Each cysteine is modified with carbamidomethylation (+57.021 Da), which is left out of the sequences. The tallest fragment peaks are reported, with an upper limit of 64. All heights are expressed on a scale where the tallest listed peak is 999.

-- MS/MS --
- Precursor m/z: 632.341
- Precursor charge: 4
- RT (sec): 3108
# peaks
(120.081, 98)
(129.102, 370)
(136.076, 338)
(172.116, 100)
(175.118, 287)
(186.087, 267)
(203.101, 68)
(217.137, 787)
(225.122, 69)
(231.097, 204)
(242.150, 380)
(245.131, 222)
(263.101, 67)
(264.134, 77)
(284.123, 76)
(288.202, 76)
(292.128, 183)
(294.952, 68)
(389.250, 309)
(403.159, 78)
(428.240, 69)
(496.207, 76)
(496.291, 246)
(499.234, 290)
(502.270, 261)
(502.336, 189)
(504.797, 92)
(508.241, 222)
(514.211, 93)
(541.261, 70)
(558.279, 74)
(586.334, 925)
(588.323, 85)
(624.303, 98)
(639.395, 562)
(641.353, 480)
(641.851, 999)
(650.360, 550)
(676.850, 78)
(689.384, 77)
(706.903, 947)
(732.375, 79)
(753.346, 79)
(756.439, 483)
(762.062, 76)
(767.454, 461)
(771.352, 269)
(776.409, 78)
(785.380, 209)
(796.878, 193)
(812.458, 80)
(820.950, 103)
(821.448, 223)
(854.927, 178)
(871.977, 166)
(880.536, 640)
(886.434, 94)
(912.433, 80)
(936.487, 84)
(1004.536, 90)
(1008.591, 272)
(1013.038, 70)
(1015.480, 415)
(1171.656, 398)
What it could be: {"MIKEPADTEVLQYQLQHLTLR": "99%"}
Modified residues: none; Formula: C112H184N30O34S; Calculated mass: 2525.3312 Da; Explained intensity: 79%; Source protein: Macrophage immunometabolism regulator (MACIR, Q96GV9); Position in protein: 176-196; Organism: Homo sapiens; Measured neutral mass: 2525.335 Da
Annotated peaks:
- imm(Y), 136.076
- y1, 175.118
- internal TE-CO, 203.101
- a2, 217.137
- internal TE, 231.097
- internal LQ, 242.150
- b2, 245.131
- internal QY-CO, 264.134
- internal PAD, 284.123
- y2, 288.202
- internal QY, 292.128
- y3, 389.250
- y8-NH3^2, 496.291
- b9-H2O^2, 499.234
- b4, 502.270
- y4, 502.336
- y8^2, 504.797
- b9^2, 508.241
- internal PADTE, 514.211
- y9^2, 586.334
- y5, 639.395
- y10-H2O^2, 641.353
- y10-NH3^2, 641.851
- y10^2, 650.360
- y11^2, 706.903
- y12^2, 756.439
- y6, 767.454
- b7, 785.380
- y13-NH3^2, 812.458
- y13^2, 820.950
- y7, 880.536
- b8, 886.434
- y17-NH3^2, 1004.536
- y8, 1008.591
- y17^2, 1013.038
- b9, 1015.480
- y9, 1171.656

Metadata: Taxonomy: Homo sapiens. Peptides were produced with trypsin as the protease. Which fragmentation method? HCD.